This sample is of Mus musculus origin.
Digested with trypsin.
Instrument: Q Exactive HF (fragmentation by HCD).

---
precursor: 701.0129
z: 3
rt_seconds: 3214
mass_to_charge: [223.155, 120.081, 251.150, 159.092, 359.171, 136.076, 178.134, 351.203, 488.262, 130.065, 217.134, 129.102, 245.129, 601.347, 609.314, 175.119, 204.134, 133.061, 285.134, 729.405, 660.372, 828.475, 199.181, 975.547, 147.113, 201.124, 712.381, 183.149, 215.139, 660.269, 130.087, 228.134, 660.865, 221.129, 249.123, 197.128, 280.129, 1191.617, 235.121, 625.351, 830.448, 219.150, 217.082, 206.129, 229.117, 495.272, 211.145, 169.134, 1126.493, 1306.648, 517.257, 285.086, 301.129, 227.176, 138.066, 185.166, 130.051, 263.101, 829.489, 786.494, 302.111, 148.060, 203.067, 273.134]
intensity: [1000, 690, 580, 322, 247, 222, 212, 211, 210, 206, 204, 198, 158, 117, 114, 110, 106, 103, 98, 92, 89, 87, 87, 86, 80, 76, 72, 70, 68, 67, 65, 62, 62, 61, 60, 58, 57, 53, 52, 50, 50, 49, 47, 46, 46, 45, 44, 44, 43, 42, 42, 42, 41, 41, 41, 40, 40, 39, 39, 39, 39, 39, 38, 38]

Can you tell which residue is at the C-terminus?
That is lysine (K).

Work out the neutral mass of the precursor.
That works out to 2100.017 Da: (m/z − 1.00728) × 3.

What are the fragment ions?
120.081  F immonium
129.102  y1-H2O
130.087  y1-NH3
147.113  y1
159.092  W immonium
183.149  IP-CO internal
203.067  DS internal
204.134  y2
211.145  IP internal
217.082  SE internal
217.134  PF-CO internal
223.155  a2
228.134  VQ internal
245.129  PF internal
251.150  b2
273.134  NW-CO internal
285.134  HF internal
301.129  NW internal
351.203  y3
359.171  PFN internal
488.262  y4
495.272  b4
601.347  y5
609.314  b5
712.381  y6-NH3
729.405  y6
828.475  y7
975.547  y8
1126.493  b9
1191.617  y10
1306.648  y11

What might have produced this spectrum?
HIPFNWDSEFVQLHFGK, probability 0.99

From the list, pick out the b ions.
b2, b4, b5 and b9.